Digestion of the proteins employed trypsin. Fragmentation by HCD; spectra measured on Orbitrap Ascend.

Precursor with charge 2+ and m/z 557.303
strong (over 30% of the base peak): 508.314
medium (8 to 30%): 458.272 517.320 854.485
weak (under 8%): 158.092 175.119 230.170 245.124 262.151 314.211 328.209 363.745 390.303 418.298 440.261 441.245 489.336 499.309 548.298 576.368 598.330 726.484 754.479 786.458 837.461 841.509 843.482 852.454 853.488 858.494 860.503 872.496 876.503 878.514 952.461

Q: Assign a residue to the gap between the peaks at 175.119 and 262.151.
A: That is a gap of 87.032, so it matches serine (S) (residue mass 87.032).

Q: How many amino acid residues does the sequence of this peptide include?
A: It contains 7 residues.

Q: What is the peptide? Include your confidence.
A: (+304.21)-IAS(+79.97)PVSR
Probability correct: 99%

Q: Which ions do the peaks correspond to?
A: 158.092 (y_1-NH3) | 175.119 (y_1) | 245.124 (y_2-NH3) | 262.151 (y_2) | 390.303 (a_1) | 418.298 (b_1) | 440.261 (y_4-H2O) | 441.245 (y_4-NH3) | 458.272 (y_4) | 489.336 (b_2) | 508.314 (precursor-H3PO4²⁺) | 548.298 (precursor-H2O²⁺) | 598.330 (y_6-H3PO4) | 754.479 (b_5-H3PO4) | 841.509 (b_6-H3PO4) | 852.454 (b_5)

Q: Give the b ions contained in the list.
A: b1, b2 and b5.

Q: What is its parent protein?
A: DNA polymerase alpha catalytic subunit (POLA1, P09884), residues 207 to 213.

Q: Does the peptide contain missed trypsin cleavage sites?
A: It has none.

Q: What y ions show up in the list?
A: y1, y2 and y4.